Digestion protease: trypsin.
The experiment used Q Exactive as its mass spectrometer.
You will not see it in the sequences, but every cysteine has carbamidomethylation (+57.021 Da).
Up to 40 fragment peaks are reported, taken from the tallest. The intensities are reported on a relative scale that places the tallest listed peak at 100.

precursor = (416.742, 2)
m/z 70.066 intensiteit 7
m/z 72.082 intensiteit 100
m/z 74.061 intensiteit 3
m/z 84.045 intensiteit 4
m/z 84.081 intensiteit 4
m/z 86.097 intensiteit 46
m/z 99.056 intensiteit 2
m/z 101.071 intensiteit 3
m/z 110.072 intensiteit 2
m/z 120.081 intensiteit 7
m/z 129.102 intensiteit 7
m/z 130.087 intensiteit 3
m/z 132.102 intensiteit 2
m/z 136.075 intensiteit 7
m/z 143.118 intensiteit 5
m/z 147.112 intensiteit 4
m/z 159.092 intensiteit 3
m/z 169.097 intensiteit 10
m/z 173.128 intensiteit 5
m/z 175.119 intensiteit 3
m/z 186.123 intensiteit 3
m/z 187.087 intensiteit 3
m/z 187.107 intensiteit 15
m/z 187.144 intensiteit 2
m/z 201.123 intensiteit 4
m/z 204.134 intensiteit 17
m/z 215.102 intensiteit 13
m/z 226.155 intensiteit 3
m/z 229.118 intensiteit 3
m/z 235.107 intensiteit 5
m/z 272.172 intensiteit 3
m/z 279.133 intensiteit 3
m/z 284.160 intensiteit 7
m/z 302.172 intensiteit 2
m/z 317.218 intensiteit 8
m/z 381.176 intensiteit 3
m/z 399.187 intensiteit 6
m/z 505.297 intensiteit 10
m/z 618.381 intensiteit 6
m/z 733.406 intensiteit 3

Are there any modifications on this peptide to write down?
No, none.

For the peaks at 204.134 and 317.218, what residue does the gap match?
A difference of 113.084 is observed; it matches leucine or isoleucine (L/I), residue mass 113.084.

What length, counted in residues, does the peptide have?
Residue count: 8.

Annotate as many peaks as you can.
147.112 (y1) | 204.134 (y2) | 317.218 (y3) | 505.297 (y5) | 618.381 (y6) | 733.406 (y7) | 215.102 (b2) | 129.102 (y1-H2O) | 130.087 (y1-NH3) | 186.123 (y2-H2O) | 201.123 (y4-NH3^2) | 187.107 (a2) | 229.118 (int(DL)) | 284.160 (int(LST-H2O)) | 302.172 (int(LST)) | 72.082 (imm(V)) | 74.061 (imm(T)) | 84.081 (imm(K-NH3)) | 86.097 (imm(L/I))

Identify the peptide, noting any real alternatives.
#1 VDLSTIGK 98%